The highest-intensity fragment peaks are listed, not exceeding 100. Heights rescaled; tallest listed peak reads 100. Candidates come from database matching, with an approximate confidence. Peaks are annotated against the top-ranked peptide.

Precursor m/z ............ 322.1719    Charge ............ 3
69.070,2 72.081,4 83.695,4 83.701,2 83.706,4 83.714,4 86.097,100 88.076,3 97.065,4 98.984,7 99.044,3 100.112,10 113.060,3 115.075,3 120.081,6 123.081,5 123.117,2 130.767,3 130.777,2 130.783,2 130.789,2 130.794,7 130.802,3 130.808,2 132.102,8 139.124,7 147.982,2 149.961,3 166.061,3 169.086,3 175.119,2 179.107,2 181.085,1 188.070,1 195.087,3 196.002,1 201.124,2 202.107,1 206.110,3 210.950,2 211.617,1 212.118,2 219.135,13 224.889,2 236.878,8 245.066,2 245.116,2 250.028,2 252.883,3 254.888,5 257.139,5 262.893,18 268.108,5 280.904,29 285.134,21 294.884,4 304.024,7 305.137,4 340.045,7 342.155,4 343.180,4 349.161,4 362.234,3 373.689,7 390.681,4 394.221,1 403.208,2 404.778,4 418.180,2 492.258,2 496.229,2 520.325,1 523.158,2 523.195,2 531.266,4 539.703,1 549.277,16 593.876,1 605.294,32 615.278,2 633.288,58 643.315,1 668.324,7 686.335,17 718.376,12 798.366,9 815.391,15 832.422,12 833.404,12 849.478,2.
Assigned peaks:
imm. L/I: 86.097
imm. F: 120.081
y1+: 132.102
internal HG: 195.087
y2-H2O+: 201.124
y2+: 219.135
a2+: 257.139
b2+: 285.134
b3+: 342.155
internal HGPG: 349.161
b7++: 373.689
internal PGHIS: 492.258
b5+: 496.229
a6+: 605.294
b6-H2O+: 615.278
b6+: 633.288
b8-H2O+: 815.391
b8+: 833.404
Rank 1: FHGPGHISL
Estimated probability: 0.99
Calculated mass: 963.4926 Da
Error: +1.3 ppm
Bond coverage: 6 of 8
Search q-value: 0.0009
Protein match: Rho GTPase-activating protein 7 (DLC1, Q96QB1)
Location: 843-851
Organism: Homo sapiens
Measured neutral mass: 963.494 Da

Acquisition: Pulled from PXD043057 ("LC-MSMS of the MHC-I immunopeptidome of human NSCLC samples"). Organism(s): Homo sapiens. The spectra come from peptides that were not subjected to protease digestion. Which instrument? orbitrap.